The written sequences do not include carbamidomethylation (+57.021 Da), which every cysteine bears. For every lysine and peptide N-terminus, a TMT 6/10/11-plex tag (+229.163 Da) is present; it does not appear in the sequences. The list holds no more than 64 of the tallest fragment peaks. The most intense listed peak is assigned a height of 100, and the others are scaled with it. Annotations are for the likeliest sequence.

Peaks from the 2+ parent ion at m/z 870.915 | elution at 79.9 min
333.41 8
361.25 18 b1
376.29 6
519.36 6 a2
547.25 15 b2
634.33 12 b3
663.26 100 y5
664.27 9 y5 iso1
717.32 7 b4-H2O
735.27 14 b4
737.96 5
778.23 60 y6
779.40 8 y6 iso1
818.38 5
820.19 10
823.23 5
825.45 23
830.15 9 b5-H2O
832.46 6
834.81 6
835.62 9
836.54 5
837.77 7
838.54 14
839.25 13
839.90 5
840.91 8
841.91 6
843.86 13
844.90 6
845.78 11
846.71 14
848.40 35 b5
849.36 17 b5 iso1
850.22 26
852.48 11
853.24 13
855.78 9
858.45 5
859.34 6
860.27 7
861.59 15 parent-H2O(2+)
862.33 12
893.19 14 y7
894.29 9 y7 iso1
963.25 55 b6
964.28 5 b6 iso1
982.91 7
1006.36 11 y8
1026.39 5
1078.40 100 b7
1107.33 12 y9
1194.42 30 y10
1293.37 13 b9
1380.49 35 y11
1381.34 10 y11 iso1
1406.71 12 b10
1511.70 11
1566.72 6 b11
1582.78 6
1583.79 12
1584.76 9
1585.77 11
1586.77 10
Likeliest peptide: MWSTIDDSQICR 0.99
Modified residues: only the fixed ones
Molecular formula: C70[13C]4H118N19[15N]O24S2
Theoretical neutral mass: 1739.8174 Da
Matched intensity: 65%
Bonds covered: 10 of 11
Protein's organism: Homo sapiens
Measured neutral mass: 1739.815 Da
Order not shown by the fragments: S8-Q9

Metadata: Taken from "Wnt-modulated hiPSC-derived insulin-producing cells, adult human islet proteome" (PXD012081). The analysed material came from Homo sapiens. The study tests whether modulating Wnt signalling (WNT3A, WNT4, WNT5A, WNT5B, WNT5A plus WNT5B, or the tankyrase inhibitor G007-LK) helps hiPSC-derived stage 7 insulin-producing cells mature toward adult human islets. Cells from three hiPSC lines at stages S6, S7 day 7, S7 day 14 and Wnt-modulated S7 cells, together with pooled adult human islets, were compared by TMT 11-plex global proteomics. Each LC-MS run is one basic-pH fraction of a multiplexed pool, so each run holds all conditions. The sample: run type: fraction series; material: hiPSC-derived pancreatic endocrine cells and adult pancreatic islets (mixed in TMT pool); extract: basic pH reversed-phase peptide fraction. Protease: trypsin. Fragmentation: CID; instrument: Orbitrap Fusion. Fragment tolerance: 0.5 m/z.